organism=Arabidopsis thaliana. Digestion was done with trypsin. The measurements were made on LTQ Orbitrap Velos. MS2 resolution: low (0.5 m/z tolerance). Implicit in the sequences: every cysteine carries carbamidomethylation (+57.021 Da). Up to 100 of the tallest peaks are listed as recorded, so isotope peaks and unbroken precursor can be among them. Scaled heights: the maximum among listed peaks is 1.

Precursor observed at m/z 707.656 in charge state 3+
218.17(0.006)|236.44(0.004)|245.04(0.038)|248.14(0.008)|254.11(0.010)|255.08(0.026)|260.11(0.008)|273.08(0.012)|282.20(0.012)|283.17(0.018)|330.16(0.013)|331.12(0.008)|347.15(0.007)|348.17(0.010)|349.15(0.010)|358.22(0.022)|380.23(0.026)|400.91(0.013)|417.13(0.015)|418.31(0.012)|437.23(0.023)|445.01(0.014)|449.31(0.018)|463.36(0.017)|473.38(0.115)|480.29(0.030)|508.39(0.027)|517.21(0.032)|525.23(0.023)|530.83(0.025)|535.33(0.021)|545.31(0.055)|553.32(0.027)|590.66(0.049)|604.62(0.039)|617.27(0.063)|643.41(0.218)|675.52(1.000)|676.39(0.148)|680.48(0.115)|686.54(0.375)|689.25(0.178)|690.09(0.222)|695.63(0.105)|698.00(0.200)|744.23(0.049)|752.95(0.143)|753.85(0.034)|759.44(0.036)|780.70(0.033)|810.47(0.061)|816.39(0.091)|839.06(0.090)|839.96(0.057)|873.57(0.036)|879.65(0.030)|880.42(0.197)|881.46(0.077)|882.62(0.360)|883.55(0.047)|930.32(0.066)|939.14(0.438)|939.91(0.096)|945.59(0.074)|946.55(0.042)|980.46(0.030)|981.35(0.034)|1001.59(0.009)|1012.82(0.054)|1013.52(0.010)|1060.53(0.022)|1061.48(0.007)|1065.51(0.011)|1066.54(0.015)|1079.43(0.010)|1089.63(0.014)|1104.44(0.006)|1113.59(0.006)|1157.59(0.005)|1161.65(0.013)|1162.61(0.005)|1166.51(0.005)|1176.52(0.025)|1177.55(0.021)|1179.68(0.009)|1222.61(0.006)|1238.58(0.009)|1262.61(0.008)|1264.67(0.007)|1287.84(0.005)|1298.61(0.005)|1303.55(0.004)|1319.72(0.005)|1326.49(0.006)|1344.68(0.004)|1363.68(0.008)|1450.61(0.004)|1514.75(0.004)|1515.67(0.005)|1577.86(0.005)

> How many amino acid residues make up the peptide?
20 residues.

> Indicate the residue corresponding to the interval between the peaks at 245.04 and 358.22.
Spacing 113.18 -> leucine or isoleucine (L/I), residue mass 113.08.

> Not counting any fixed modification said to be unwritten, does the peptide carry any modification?
Affirmative: oxidation on M2.

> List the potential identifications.
PM[Oxidation]ISGDGQGTTDGEVDKNQR, 0.98

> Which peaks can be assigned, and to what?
{"545.31": "y4", "759.44": "y6 +VD", "380.23": "y6^2", "945.59": "y8 +GE", "473.38": "y8^2", "1060.53": "y9 +D", "530.83": "y9^2", "752.95": "y14^2", "810.47": "y15^2 +D", "839.06": "y16^2 +G", "882.62": "y17^2 +S", "939.14": "y18^2 +I", "675.52": "y19^3 +M[Oxidation]", "245.04": "b2 +PM[Oxidation]", "358.22": "b3 +I", "1176.52": "b12", "643.41": "y5-NH3", "873.57": "y17-H2O^2", "946.55": "y8 iso1", "1177.55": "b12 iso1"}